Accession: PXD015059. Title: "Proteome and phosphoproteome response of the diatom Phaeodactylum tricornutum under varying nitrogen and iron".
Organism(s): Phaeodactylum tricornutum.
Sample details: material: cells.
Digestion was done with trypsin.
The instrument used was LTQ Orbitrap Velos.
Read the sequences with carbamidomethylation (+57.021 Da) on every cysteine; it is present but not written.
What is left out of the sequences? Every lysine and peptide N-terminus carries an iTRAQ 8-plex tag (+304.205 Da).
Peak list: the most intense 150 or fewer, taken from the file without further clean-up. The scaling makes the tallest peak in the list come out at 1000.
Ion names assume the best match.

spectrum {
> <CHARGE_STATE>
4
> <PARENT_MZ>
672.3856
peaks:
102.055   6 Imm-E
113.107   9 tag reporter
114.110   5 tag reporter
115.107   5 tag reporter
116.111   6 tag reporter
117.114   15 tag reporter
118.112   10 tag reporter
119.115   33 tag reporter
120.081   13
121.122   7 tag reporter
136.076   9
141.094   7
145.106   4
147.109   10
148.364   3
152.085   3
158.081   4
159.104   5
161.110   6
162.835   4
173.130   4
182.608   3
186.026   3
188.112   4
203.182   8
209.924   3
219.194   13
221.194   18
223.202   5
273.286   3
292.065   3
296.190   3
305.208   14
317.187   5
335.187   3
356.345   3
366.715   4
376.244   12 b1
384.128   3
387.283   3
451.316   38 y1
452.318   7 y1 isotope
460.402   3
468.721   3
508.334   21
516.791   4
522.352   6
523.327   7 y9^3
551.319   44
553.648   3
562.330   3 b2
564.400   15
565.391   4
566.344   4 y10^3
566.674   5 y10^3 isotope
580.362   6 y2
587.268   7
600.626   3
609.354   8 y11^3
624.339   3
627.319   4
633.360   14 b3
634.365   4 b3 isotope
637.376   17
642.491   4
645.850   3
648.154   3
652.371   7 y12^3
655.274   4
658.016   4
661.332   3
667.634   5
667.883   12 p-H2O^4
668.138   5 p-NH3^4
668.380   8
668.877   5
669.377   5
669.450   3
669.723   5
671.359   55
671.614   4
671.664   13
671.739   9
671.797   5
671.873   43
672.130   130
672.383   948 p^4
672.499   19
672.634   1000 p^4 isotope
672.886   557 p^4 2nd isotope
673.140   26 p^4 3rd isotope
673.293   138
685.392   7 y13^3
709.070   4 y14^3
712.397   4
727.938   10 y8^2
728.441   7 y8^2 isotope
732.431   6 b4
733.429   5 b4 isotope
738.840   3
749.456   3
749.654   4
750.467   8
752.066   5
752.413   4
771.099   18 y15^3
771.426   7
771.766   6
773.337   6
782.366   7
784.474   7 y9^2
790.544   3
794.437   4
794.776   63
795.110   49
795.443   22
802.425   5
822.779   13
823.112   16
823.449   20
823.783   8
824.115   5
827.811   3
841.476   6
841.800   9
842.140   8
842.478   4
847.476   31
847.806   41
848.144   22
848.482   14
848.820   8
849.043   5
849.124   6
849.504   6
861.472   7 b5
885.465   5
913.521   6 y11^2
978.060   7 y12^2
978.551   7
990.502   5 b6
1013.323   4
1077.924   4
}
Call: AWAVEEEIGKAGRTEK
How sure: firm, 99%
Modifications: only the fixed ones | Formula: C98[13C]21H196N31[15N]3O35 | Intensity explained: 70% | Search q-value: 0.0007 | Measured neutral mass: 2685.513 Da | Residues the ladder does not order: G9-T14